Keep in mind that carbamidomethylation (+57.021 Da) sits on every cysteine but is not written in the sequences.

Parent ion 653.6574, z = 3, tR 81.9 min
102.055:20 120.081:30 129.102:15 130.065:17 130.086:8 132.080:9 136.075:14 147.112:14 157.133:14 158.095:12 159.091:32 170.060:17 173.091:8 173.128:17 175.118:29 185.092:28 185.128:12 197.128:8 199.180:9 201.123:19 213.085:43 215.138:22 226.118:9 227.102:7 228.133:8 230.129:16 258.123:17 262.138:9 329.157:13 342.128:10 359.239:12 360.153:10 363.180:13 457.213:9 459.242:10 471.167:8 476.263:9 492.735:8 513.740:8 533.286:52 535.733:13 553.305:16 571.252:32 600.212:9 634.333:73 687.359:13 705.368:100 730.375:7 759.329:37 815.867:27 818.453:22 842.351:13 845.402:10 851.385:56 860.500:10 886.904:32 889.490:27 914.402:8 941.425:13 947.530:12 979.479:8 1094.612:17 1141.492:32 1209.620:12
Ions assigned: 705.368: y7, 634.333: y6, 533.286: y5, 213.085: b2, 571.252: b10²⁺, 1141.492: b10, 175.118: y1, 185.092: a2, 889.490: y9, 818.453: y8, 102.055: imm. E, 157.133: int(AI-CO), 535.733: b9²⁺, 941.425: b8, 363.180: y3, 687.359: y7-H2O, 842.351: b7, 185.128: int(AI), 342.128: b3, 600.212: b5, 476.263: y4, 173.091: int(AT), 228.133: int(GLG), 471.167: b4, 227.102: int(PE)
Possible identities:
- DPEEEKNVEAIATGLGMR, probability 0.99
Calculated monoisotopic mass: 1957.9415 Da
Error: +4.5 ppm
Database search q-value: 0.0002
Species: Marchantia polymorpha
Precursor neutral mass: 1957.950 Da

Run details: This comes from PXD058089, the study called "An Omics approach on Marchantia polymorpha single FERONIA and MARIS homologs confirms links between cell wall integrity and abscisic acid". The biological source of the sample is Marchantia polymorpha. Conditions of this sample: run type: fraction series; material: thallus with rhizoids; pooled conditions: Tak-1, Tak-2, Mpfer-1, Mpmri-1; extract: strong cation exchange fractionation; fraction: SCX fraction 6. The proteins had been digested by trypsin. Data were collected with HCD fragmentation on Q Exactive Plus.